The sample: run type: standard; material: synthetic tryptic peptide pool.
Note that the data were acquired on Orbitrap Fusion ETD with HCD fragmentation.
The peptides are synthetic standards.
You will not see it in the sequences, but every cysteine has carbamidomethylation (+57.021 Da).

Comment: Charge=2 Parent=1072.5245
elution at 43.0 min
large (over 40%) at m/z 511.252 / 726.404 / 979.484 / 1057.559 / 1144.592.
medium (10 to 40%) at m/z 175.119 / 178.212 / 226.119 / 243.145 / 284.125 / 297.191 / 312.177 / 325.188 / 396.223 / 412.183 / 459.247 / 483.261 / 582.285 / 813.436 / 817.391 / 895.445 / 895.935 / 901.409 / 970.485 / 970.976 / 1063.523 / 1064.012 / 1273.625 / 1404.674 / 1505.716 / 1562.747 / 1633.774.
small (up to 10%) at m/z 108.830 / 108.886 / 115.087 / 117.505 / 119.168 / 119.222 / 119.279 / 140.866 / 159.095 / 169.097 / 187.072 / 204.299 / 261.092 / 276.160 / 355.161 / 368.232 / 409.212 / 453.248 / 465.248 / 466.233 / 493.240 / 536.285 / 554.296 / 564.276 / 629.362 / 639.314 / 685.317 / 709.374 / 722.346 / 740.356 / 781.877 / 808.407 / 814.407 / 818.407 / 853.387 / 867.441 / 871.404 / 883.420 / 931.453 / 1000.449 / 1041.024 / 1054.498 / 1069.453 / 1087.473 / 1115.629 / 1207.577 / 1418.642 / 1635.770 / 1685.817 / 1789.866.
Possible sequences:
1) GEPAGVAGTMESPFSPGLFHR (90%)
PTMs: none | Molecular formula: C95H142N26O29S | Monoisotopic mass: 2143.0157 Da | Mass error: +8.8 ppm | Bond coverage: 17 of 20 | Measured neutral mass: 2143.034 Da | Stretches of unproven order: G1-E2, P13-F14, G17-L18
Marked peaks: 979.484 y19^2+; 1057.559 y9; 726.404 y6; 1144.592 y10; 511.252 b6; 1633.774 y15; 1562.747 y14; 1064.012 p-NH3^2+; 1273.625 y11; 325.188 internal PAGV; 1404.674 y12; 175.119 y1; 970.976 y19-NH3^2+; 582.285 b7; 1063.523 p-H2O^2+; 813.436 y7; 412.183 b5; 970.485 y19-H2O^2+; 817.391 y15^2+; 895.445 y17^2+; 396.223 internal PAGVA; 312.177 y2; 483.261 a6; 459.247 y3; 226.119 internal PAG; 895.935 y17^2+ 13C; 1505.716 y13; 284.125 b3; 1087.473 b12; 493.240 b6-H2O; 554.296 a7; 169.097 internal PA; 639.314 b8; 740.356 b9; 853.387 b10-H2O; 1069.453 b12-H2O; 1000.449 b11; 1789.866 y17; 453.248 internal PAGVAG; 1418.642 b15; 871.404 b10; 629.362 y5; 355.161 b4; 187.072 b2; 722.346 b9-H2O; 709.374 y6-NH3; 781.877 y14^2+; 564.276 b7-H2O; 261.092 internal ME